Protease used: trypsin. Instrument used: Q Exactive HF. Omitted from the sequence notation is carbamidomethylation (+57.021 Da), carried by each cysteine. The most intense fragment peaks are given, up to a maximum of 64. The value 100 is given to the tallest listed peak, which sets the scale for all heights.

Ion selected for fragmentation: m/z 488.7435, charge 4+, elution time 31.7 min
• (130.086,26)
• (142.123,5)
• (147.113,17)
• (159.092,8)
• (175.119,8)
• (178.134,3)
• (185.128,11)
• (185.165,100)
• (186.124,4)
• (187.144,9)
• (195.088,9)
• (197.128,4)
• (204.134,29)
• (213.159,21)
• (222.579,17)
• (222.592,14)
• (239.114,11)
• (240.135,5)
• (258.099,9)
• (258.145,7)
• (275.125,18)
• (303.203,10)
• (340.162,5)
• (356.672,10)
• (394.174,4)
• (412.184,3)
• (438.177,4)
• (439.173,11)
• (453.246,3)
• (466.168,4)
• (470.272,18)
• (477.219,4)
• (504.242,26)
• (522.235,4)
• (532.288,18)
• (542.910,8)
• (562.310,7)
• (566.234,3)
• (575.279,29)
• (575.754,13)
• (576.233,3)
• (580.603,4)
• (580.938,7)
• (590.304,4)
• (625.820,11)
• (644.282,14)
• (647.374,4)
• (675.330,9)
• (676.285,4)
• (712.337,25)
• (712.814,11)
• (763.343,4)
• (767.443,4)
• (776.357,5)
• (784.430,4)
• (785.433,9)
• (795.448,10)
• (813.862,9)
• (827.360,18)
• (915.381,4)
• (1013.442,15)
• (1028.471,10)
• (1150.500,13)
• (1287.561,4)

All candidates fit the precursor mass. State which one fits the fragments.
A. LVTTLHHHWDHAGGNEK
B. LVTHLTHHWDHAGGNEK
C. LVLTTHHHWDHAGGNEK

The answer is C. Count the b and y ions that match: 14 for A, 13 for B and 17 for C.

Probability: 0.99
Ion assignments:
mz,ion
130.086,y1-NH3
147.113,y1
159.092,imm. W
185.165,a2
213.159,b2
239.114,internal-TH
258.145,y2-H2O
275.125,internal-HH
340.162,internal-TTH
356.672,y7++
412.184,internal-HHH
439.173,internal-HWD
453.246,internal-LTTH
477.219,internal-TTHH
504.242,y5
542.910,y14+++
575.279,y6
575.754,y10++
576.233,internal-HHWD
580.603,y15+++
580.938,y15+++ isotope
644.282,y11++
712.337,y7
712.814,y12++
763.343,y13++
813.862,y14++
827.360,y8
1013.442,y9
1150.500,y10
1287.561,y11